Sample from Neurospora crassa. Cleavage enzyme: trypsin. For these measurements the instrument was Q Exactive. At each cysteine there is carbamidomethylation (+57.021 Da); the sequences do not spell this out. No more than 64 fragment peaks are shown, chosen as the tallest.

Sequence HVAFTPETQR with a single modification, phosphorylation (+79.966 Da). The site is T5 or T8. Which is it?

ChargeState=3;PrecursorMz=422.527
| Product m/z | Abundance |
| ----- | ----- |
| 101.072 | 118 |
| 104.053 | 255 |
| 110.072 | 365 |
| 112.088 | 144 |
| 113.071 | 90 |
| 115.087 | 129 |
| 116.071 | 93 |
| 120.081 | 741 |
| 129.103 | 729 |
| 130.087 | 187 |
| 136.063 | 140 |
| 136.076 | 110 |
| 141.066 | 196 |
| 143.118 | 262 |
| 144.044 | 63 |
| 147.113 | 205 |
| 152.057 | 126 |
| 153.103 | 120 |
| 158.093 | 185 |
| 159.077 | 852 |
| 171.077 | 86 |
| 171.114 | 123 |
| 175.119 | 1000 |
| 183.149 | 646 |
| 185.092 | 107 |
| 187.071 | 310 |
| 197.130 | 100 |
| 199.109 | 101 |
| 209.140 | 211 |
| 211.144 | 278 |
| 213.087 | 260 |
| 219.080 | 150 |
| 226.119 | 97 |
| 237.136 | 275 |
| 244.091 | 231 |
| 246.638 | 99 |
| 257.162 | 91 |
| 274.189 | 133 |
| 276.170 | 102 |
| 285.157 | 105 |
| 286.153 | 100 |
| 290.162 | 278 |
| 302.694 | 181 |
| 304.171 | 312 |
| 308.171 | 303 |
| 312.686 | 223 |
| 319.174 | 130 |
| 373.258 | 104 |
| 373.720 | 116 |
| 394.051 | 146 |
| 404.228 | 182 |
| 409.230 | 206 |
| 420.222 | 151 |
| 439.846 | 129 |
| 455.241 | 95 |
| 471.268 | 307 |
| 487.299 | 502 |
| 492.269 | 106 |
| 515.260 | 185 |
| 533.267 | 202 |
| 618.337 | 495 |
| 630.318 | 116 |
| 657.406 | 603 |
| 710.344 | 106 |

Modification site T5, peptide HVAFT(ph)PETQR. Placement on T5 fits y3 at 404.228, y4 at 533.267 and y5 at 630.318; placement on T8 does not.

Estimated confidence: 99%
Peak annotations:
immonium Q: 101.07
immonium H: 110.07
immonium R-NH3: 112.09
immonium F: 120.08
y1-NH3: 158.09
y1: 175.12
a2: 209.14
b2: 237.14
y2-NH3: 286.15
b3-H2O: 290.16
b3: 308.17
y3: 404.23
b4: 455.24
y4-H2O: 515.26
y4: 533.27
y5: 630.32